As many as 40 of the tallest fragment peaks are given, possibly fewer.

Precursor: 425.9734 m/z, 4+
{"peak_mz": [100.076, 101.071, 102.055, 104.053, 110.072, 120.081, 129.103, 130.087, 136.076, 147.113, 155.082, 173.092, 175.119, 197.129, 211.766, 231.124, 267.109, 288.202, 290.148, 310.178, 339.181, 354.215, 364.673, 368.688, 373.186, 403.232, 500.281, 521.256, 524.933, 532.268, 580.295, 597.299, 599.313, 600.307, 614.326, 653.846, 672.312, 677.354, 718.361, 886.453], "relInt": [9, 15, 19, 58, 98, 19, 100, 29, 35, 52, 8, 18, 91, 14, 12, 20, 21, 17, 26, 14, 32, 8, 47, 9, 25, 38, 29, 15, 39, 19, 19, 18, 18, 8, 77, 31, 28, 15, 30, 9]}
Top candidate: KHEYTRPEKEIDR, probability 99%
Molecular formula: C73H117N23O24
Cleavages seen: 9 of 12
Protein match: SpoOJ/ParA/ParB/repB family protein (CD630_09960, Q18AJ7)
Position in protein: 121-133
Protein's organism: Clostridioides difficile
Residues the ladder does not order: Y4-R6, P7-E8
Identified fragments: immonium E (102.055); immonium H (110.072); immonium Y (136.076); y1 (175.119); y2 (290.148); y3 (403.232); b8^2 (521.256); y12^3 (524.933); y4 (532.268); y10^2 (653.846); y11^2 (718.361); y7 (886.453)

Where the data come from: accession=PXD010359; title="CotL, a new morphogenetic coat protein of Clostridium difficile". This sample is of Clostridioides difficile 630 origin. The sample: strain: 630; material: spores; extract: total spore proteins, urea 8 M. Proteins were proteolysed with trypsin. Setup: Q Exactive HF, HCD.